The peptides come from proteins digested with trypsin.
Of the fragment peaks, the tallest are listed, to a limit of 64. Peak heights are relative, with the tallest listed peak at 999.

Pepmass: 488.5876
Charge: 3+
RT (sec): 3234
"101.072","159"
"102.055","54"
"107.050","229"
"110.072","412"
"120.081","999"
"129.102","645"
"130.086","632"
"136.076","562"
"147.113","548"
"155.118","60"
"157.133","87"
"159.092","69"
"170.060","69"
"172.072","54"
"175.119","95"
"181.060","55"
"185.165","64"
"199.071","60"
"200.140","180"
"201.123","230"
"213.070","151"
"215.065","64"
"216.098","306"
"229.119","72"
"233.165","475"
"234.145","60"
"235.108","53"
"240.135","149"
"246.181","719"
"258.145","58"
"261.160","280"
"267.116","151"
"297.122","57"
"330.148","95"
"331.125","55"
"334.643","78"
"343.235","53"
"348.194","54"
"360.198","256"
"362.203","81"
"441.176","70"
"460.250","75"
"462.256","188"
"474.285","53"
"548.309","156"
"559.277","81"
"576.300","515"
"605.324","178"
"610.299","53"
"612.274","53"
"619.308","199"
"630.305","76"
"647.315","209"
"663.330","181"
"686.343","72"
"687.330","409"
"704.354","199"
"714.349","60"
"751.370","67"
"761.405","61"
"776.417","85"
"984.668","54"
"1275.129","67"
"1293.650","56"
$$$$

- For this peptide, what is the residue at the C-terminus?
  K, lysine.

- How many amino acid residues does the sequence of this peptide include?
  Number of residues: 13.

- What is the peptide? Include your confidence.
  IFSQGNIQNTDVK
Estimated probability: 0.99
Other contenders: nothing close

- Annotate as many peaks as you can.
  147.113: y_1+
246.181: y_2+
462.256: y_4+
576.300: y_5+
704.354: y_6+
261.160: b_2+
348.194: b_3+
647.315: b_6+
129.102: y_1-H2O+
130.086: y_1-NH3+
559.277: y_5-NH3+
686.343: y_6-H2O+
687.330: y_6-NH3+
233.165: a_2+
172.072: internal GN
216.098: internal SQ
235.108: internal FS
331.125: internal NTD
101.072: immonium Q
120.081: immonium F

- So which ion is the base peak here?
  The signal at m/z 120.081 corresponds to immonium F, namely the immonium ion of phenylalanine.